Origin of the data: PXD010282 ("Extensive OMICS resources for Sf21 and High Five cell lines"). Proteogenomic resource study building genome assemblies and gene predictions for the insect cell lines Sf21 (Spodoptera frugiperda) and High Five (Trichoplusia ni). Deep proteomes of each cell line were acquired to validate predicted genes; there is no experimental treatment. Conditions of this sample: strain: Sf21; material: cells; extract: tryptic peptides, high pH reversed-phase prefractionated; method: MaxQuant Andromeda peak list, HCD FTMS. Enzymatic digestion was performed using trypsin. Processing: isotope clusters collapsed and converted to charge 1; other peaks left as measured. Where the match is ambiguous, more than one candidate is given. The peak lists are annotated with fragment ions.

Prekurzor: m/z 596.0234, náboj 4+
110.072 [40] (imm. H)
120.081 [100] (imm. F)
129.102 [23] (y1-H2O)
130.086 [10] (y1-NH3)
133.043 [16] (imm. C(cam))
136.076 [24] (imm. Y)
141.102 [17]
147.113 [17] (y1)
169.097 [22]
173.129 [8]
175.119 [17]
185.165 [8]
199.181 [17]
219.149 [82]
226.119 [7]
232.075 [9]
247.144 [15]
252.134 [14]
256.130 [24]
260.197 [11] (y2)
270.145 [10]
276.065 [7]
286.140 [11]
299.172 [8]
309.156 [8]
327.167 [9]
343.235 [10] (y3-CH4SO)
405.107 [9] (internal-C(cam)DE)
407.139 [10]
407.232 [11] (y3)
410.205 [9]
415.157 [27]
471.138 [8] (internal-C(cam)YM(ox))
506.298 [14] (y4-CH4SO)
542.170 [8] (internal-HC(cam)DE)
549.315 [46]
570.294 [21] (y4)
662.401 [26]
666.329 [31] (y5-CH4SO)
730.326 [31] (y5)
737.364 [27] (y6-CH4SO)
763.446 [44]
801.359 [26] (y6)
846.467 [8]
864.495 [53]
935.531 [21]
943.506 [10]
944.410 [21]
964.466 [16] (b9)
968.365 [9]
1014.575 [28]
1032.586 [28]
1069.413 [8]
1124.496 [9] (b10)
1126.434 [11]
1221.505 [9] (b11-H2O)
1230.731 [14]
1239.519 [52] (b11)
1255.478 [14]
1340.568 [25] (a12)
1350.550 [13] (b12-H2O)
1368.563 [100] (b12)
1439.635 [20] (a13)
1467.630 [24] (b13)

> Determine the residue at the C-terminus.
Lysine, symbol K.

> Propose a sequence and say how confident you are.
IGTHDGVFHC(cam)DEVLAC(cam)YM(ox)LK [very strong, 99%]

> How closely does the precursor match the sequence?
That is an error of -0.2 ppm, since the calculated m/z is 596.0235.

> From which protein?
MYG1 exonuclease isoform X1 (LOC118278194, A0A9R0DHC9, Spodoptera frugiperda), residues 35 to 54; it is shared, with other genes numbering 1.

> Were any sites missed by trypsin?
Count: 0.